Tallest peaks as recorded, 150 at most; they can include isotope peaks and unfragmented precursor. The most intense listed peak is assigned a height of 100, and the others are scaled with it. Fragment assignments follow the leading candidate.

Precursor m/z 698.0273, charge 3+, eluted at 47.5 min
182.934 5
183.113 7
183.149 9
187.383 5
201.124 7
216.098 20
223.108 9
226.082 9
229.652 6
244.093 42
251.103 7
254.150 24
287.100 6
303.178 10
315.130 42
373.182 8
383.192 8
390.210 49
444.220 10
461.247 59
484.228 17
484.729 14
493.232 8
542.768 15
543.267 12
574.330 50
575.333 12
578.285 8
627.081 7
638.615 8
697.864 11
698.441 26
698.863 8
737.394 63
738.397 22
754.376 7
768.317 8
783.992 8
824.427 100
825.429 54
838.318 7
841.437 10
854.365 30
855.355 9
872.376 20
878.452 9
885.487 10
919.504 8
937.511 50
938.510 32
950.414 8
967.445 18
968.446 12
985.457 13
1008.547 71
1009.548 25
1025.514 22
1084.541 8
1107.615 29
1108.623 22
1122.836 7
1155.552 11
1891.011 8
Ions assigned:
y2	303.178
y3	390.210
y4	461.247
y5	574.330
y6	737.394
y7	824.427
y8	937.511
y9	1008.547
y10	1107.615
b2	244.093
b3	315.130
b9	872.376
b10	985.457
y3-NH3	373.182
y4-NH3	444.220
y8-H2O	919.504
b2-H2O	226.082
b8-NH3	768.317
b9-H2O	854.365
b9-NH3	855.355
b10-H2O	967.445
a2	216.098
int. SI-H2O	183.113
int. SI	201.124
int. SY-CO	223.108
int. SY	251.103
int. NDG	287.100
y5 M+1	575.333
y6 M+1	738.397
y7 M+1	825.429
y8 M+1	938.510
b10-H2O M+1	968.446
y9 M+1	1009.548
y10 M+1	1108.623
Shortlist:
* NEALNDGASIVALSYIASQR, confident
PTMs: none
Formula: C89H146N26O32
Explained intensity: 75%
Backbone bonds with an ion: 12 of 19
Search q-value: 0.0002
Protein's organism: Chlorobaculum tepidum
Observed mass: 2091.060 Da

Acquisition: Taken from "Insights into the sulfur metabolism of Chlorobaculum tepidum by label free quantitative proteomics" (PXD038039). Sample species: Chlorobaculum tepidum TLS. Experimental condition: material: extracellular sulfur globules; time: 40 hours post incubation. Proteins were proteolysed with trypsin. The data were collected using HCD fragmentation.